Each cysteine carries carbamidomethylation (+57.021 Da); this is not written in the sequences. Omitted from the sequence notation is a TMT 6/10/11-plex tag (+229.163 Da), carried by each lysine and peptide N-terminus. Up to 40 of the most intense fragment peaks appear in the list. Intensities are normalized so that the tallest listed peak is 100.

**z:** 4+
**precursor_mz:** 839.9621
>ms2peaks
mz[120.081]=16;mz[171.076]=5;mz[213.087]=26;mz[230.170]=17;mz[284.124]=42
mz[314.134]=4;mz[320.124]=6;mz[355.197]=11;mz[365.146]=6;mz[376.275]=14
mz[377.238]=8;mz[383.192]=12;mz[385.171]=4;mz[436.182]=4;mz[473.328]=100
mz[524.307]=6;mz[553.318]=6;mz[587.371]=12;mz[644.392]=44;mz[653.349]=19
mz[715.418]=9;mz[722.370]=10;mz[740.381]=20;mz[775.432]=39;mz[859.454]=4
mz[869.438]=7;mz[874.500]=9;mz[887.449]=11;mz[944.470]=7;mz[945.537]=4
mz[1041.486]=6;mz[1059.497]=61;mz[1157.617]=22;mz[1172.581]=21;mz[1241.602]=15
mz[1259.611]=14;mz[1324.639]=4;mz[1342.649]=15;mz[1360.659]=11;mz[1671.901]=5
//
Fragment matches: 376.275 (y_1); 1671.901 (y_9); 715.418 (b_5); 120.081 (imm F); 230.170 (cleaved tag)
Shortlist: {"SLDGIPFTVDAGGLIHCIEDFHKK": "60%"}
Precursor neutral mass: 3355.819 Da

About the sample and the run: Taxonomy: Homo sapiens. Sample conditions: material: esophageal biopsy; multiplexed: Barrett's esophagus, paired adjacent normal and non-Barrett's control biopsies. The digest was prepared with trypsin. Data were collected on Q Exactive HF-X. Processing: isotope clusters collapsed and converted to charge 1; other peaks left as measured.